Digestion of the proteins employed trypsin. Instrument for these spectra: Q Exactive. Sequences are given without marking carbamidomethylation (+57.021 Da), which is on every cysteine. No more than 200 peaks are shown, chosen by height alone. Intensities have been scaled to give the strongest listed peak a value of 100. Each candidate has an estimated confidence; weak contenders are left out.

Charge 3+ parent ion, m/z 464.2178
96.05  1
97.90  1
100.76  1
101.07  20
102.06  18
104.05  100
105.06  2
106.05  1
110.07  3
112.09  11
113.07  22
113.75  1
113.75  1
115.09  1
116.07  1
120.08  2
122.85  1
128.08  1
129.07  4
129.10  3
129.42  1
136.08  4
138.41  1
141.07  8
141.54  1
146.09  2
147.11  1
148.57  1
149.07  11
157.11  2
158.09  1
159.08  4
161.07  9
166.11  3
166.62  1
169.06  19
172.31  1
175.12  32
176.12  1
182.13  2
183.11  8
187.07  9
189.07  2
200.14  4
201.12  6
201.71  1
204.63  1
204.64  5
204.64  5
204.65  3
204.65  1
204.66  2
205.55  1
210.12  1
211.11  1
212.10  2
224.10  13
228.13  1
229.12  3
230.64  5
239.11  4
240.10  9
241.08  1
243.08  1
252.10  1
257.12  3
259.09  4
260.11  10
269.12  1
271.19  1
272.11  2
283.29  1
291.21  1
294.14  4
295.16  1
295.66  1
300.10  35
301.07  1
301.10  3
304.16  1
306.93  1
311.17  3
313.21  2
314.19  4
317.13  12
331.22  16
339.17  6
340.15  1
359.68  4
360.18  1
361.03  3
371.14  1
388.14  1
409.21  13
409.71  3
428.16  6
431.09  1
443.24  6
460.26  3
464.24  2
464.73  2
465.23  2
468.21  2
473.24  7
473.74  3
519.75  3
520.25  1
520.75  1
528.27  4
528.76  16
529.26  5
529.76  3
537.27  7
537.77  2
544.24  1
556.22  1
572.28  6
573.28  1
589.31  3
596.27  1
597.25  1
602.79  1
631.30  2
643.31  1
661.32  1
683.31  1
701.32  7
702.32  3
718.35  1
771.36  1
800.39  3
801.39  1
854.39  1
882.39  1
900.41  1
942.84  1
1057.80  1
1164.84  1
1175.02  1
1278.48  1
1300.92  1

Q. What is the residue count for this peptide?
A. Number of residues: 11.

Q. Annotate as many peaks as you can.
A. Q immonium = 101.07, a1 = 102.06, M immonium = 104.05, M immonium M+1 = 105.06, R-17 immonium = 112.09, y1-18 = 157.11, y1-17 = 158.09, a2 = 159.08, GM-28 internal = 161.07, y2^2 = 166.11, y2^2 M+1 = 166.62, b2-18 = 169.06, y1 = 175.12, y1 M+1 = 176.12, b2 = 187.07, GM internal = 189.07, QV-28 internal = 200.14, VE-28 internal = 201.12, VE-18 internal = 211.11, QV internal = 228.13, VE internal = 229.12, y3^2 = 230.64, EE-18 internal = 241.08, QQ internal = 257.12, EE internal = 259.09, MQ internal = 260.11, y4^2 = 295.16, y4^2 M+1 = 295.66, b3-18 = 300.10, b3-18 M+1 = 301.10, y2-18 = 313.21, y2-17 = 314.19, GMQ internal = 317.13, y2 = 331.22, y5^2 = 359.68, y5^2 M+1 = 360.18, EEE internal = 388.14, y6^2 = 409.21, y6^2 M+1 = 409.71, b4-18 = 428.16, y3-17 = 443.24, y3 = 460.26, y7^2 = 473.24, y7^2 M+1 = 473.74, y8-18^2 = 528.27, y8-17^2 = 528.76, y8-17^2 M+1 = 529.26, y8-17^2 M+2 = 529.76, y8^2 = 537.27, y8^2 M+1 = 537.77, EEER internal = 544.24, b5-18 = 556.22, y4-17 = 572.28, y4-17 M+1 = 573.28, y4 = 589.31, y9^2 = 602.79, y10^2 = 631.30, y5-17 = 701.32, y5-17 M+1 = 702.32, y5 = 718.35, y6-17 = 800.39, y6-17 M+1 = 801.39

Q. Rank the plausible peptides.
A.
* EGMQQVEEERR - confident, 99%

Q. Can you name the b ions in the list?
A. b2.

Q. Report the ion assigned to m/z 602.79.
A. m/z 602.79 corresponds to y9^2, i.e. the last 9 residues (MQQVEEERR), charge 2+.

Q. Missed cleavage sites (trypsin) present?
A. Yes, 1: after R10.

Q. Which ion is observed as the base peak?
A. Ion: M immonium. m/z: 104.05. Corresponds to the immonium ion of methionine.